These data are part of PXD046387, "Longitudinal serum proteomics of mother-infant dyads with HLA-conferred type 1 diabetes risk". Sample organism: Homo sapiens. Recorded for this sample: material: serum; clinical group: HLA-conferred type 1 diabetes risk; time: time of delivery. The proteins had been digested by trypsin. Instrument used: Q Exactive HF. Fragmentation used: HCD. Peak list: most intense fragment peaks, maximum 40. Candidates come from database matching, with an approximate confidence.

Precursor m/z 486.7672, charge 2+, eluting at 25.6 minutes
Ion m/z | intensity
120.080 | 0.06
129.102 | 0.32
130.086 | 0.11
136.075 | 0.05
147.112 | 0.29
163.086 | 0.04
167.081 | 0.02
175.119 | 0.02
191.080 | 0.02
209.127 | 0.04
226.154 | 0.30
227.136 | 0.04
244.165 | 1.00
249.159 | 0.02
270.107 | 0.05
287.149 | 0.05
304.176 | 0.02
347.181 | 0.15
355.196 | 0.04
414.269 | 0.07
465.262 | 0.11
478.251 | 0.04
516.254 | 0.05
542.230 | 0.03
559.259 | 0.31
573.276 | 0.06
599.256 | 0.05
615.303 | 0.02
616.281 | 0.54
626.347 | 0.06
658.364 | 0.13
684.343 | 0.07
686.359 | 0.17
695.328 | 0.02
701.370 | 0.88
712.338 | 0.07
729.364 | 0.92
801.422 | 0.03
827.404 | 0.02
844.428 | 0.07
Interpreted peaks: 147.112 (y1) | 244.165 (y2) | 414.269 (y4) | 626.347 (y6) | 191.080 (b1) | 347.181 (b2) | 559.259 (b4) | 616.281 (b5) | 729.364 (b6) | 129.102 (y1-H2O) | 130.086 (y1-NH3) | 226.154 (y2-H2O) | 227.136 (y2-NH3) | 542.230 (b4-NH3) | 599.256 (b5-NH3) | 712.338 (b6-NH3) | 163.086 (a1) | 701.370 (a6) | 478.251 (precursor-NH3 2+) | 270.107 (int(PDG)) | 120.080 (imm(F))
Sequence: (carb)-FRPDGLPK
Confidence: 0.90
Calculated monoisotopic mass: 971.5189 Da | Share of listed intensity explained: 84% | Precursor neutral mass: 971.520 Da | Residues whose order the peaks leave open: P3-D4